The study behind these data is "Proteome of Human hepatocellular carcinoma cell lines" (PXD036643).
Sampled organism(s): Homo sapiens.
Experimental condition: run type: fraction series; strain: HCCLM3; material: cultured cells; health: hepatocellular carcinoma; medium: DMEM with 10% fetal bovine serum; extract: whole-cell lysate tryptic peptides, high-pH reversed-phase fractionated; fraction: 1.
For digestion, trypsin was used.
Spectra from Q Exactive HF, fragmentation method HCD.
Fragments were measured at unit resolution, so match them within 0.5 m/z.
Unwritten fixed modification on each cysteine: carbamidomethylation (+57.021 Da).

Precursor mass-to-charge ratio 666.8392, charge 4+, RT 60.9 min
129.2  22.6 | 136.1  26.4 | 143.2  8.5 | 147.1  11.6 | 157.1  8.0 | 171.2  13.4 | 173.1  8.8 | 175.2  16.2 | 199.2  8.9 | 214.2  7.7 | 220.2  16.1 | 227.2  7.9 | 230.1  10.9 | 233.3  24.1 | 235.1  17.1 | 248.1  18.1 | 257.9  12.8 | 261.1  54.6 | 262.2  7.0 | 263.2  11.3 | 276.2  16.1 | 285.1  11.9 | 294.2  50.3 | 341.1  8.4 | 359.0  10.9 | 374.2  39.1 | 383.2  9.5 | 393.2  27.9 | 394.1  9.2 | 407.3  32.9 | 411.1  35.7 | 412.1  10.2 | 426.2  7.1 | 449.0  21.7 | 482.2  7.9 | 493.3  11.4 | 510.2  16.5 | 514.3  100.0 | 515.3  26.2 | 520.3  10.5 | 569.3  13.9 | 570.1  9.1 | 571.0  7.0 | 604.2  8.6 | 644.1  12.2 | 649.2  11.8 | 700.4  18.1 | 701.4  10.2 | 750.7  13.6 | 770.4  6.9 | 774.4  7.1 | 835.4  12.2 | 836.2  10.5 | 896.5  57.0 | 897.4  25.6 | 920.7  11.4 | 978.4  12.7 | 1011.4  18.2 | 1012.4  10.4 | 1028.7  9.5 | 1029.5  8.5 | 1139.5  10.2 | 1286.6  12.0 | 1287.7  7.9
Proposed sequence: CSYVVTN[Deamidated]GLGINVFKDPVADPNKR
Assignment confidence: fairly confident
PTMs: deamidation on N7
Formula: C117H186N32O37S
Theoretical neutral mass: 2663.3377 Da
Precursor mass error: -3.8 ppm
Intensity explained: 55%
From protein: Nicotinamide phosphoribosyltransferase (NAMPT, P43490)
Observed mass: 2663.328 Da
Stretches of unproven order: C1-S2, T6-N7, G8-I11, N12-V13, P17-V18, A19-D20, P21-K23
Peak annotations:
514.3 y4
896.5 y8
411.1 b3
393.2 b3-18
136.1 immonium Y
515.3 y4 iso1
897.4 y8 iso1
449.0 y8^2+
1011.4 y9
700.4 y6
248.1 b2
510.2 b4
175.2 y1
750.7 y13^2+
257.9 y4^2+
978.4 b9-17 or y18^2+
644.1 y11^2+
835.4 y15^2+ or y23^3+
1286.6 y11
285.1 y2-18
920.7 y17^2+
230.1 b2-18
1012.4 y9 iso1
1139.5 y10
412.1 b3 iso1
701.4 y6 iso1
1028.7 y19^2+
383.2 a3
394.1 b3-18 iso1
157.1 y1-18
482.2 a4
1287.7 y11 iso1